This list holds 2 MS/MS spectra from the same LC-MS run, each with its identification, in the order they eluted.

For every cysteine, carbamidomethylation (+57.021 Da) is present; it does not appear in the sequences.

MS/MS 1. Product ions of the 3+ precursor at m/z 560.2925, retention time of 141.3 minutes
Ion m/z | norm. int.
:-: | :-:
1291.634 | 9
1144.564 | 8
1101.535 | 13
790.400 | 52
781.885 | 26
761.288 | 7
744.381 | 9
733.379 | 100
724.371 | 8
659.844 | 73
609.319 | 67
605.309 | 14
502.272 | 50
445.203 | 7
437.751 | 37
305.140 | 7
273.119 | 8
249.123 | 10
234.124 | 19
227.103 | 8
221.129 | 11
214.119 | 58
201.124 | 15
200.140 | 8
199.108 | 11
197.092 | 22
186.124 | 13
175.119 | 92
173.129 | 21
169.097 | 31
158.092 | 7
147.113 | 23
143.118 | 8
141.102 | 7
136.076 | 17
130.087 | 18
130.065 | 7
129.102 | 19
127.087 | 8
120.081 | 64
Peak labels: 175.119 (y1 +R) | 605.309 (y5) | 437.751 (y7^2 +IR) | 502.272 (y8^2 +E) | 609.319 (y10^2 +VD) | 659.844 (y11^2 +T) | 733.379 (y12^2 +F) | 790.400 (y13^2 +N) | 214.119 (b2 +VN) | 158.092 (y1-NH3) | 273.119 (y2-NH3) | 744.381 (y6-NH3) | 1101.535 (y9-NH3) | 724.371 (y12-H2O^2) | 781.885 (y13-NH3^2) | 197.092 (b2-NH3) | 186.124 (a2) | 173.129 (internal TV-CO) | 201.124 (internal TV) | 221.129 (internal FT-CO) | 249.123 (internal FT) | 120.081 (imm. F)
Interpretation: VNFTVDEIRALMDR (0.99)
Modifications: none
Molecular formula: C72H119N21O23S
Protein: Elongation factor 2 (eef-2, P29691)
Organism: Caenorhabditis elegans

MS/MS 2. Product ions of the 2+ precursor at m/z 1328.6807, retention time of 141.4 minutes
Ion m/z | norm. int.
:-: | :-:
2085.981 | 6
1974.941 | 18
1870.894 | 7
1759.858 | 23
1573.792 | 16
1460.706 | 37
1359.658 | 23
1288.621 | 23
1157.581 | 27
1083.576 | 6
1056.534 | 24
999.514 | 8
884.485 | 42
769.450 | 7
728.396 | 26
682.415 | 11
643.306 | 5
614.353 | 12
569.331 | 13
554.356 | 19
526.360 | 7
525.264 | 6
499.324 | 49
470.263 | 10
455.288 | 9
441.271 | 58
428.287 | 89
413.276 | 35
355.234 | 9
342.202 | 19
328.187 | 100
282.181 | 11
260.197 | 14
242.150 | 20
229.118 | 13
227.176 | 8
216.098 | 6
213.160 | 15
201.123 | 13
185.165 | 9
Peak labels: 260.197 (y2 +LK) | 428.287 (y4 +PA) | 499.324 (y5 +A) | 614.353 (y6 +D) | 728.396 (y7 +N) | 884.485 (y9 +GV) | 999.514 (y10 +D) | 1056.534 (y11 +G) | 1157.581 (y12 +T) | 1288.621 (y13 +M) | 1359.658 (y14 +A) | 1460.706 (y15 +T) | 1573.792 (y16 +I) | 1759.858 (y18 +GE) | 1974.941 (y20 +SQ) | 213.160 (b2 +IV) | 328.187 (b3 +D) | 441.271 (b4 +I) | 554.356 (b5 +L) | 682.415 (b6 +Q) | 769.450 (b7 +S) | 1083.576 (b10 +QGE) | 1870.894 (y19-NH3) | 2085.981 (y21-NH3) | 185.165 (a2) | 413.276 (a4) | 526.360 (a5) | 201.123 (internal DI-CO) | 216.098 (internal QS) | 227.176 (internal IL) | 229.118 (internal DI) | 242.150 (internal LQ) | 282.181 (internal PAL) | 342.202 (internal DIL) | 355.234 (internal ILQ) | 470.263 (internal DILQ)
Interpretation: IVDILQSQGEITAMTGDGVNDAPALK (0.99)
Modifications: none
Molecular formula: C113H190N30O41S
Protein: Calcium-transporting ATPase (sca-1, G5EEK8)
Organism: Caenorhabditis elegans

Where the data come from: Organisms in this study: Caenorhabditis elegans and Homo sapiens. The digestion used trypsin. Mass spectrometer: Q Exactive HF. Fragmentation method: HCD.